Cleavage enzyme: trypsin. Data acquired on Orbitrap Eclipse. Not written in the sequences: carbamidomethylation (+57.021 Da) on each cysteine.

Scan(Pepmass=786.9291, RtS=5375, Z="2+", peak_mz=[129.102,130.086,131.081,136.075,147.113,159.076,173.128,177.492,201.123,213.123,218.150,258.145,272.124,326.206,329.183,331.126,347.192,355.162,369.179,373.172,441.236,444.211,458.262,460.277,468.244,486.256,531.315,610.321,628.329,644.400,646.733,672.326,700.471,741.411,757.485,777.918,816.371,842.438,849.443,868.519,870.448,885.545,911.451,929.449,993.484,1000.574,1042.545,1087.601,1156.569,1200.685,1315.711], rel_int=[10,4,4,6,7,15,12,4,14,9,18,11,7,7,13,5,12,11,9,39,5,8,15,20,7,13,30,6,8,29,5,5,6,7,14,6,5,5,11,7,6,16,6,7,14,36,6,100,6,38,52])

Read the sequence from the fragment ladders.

The precursor ion (m/z 786.9291, charge 2+) has a neutral mass of 1571.844 Da.

y ions: C-terminus first, starting mass water plus a proton (19.018):
y1 147.113: +128.095 = K
y2 218.150: +71.037 = A
y3 347.192: +129.042 = E
y4 460.277: +113.085 = L/I
y5 531.315: +71.038 = A
y6 644.400: +113.085 = L/I
y7 757.485: +113.085 = L/I
y8 885.545: +128.060 = Q
y9 1000.574: +115.029 = D
y10 1087.601: +87.027 = S
y11 1200.685: +113.084 = L/I
y12 1315.711: +115.026 = D
From: last y ion; to: whole peptide (MH+); difference: 257.14 = possibly E + K, or R + T (order not shown)

b ladder, read from the N-terminal end, beginning with a proton (1.007):
b2 159.076: +158.069 = possibly A + S, or G + T (order not shown)
b3 258.145: +99.069 = V
b4 373.172: +115.027 = D
b5 486.256: +113.084 = L/I
b? 816.371: +330.115 = a stretch that the mass alone does not identify
b? 929.449: +113.078 = L/I
b? 1042.545: +113.096 = L/I

Putting the steps together: (158.069 Da)VDLSDQLLALEAK. This is not a full sequence. Each L may be isoleucine.

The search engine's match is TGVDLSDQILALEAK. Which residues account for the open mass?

158.069 Da is TG, whose residues add up to 158.069.
Its calculated mass is 1571.841 Da, and the precursor gives 1571.844.

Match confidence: 99%
Explained peaks: y1 = 147.113, y2 = 218.150, y3 = 347.192, y4 = 460.277, y5 = 531.315, y6 = 644.400, y7 = 757.485, y8 = 885.545, y9 = 1000.574, y10 = 1087.601, y11 = 1200.685, y12 = 1315.711, b2 = 159.076, b3 = 258.145, b4 = 373.172, b5 = 486.256, b8 = 816.371, b9 = 929.449, b10 = 1042.545, y1-H2O = 129.102, y1-NH3 = 130.086, y2-NH3 = 201.123, y3-H2O = 329.183, y8-NH3 = 868.519, b4-H2O = 355.162, b5-H2O = 468.244, b9-H2O = 911.451, a2 = 131.081, a5 = 458.262, parent-H2O++ = 777.918, GVD internal = 272.124, SDQ internal = 331.126, LSDQ internal = 444.211